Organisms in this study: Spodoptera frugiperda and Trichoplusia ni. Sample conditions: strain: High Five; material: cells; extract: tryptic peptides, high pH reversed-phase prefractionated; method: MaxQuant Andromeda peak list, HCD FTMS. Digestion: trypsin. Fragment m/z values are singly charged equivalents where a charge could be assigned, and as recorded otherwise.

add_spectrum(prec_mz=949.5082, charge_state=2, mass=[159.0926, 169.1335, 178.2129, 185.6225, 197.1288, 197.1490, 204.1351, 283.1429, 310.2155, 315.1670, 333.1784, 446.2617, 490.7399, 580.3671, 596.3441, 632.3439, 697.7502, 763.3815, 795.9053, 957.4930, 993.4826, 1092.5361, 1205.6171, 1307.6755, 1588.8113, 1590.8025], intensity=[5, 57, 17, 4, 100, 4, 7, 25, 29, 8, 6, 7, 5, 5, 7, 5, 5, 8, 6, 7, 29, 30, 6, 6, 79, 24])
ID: PVLPGQTLVTEMWLEGK, probability 99%
Chemical formula: C87H140N20O25S; Monoisotopic mass: 1897.0019 Da; Precursor error: -0.0 ppm; Explained intensity: 83%; Source protein: Peroxisomal multifunctional enzyme type 2 (LOC113504311, A0A7E5WQC5); Protein positions: 549-565; Taxon: Trichoplusia ni; Measured neutral mass: 1897.002 Da; Residues whose order the peaks leave open: P1-V2, P4-T7, T10-E11, G16-K17
Explained peaks: y2 at 204.1351, y3 at 333.1784, y4 at 446.2617, y5 at 632.3439, y6 at 763.3815, y8 at 993.4826, y9 at 1092.5361, y10 at 1205.6171, y14 at 1588.8113, b2 at 197.1288, b3 at 310.2155, y3-H2O at 315.1670, a2 at 169.1335, PGQ internal at 283.1429, PGQTLV internal at 596.3441, immonium W at 159.0926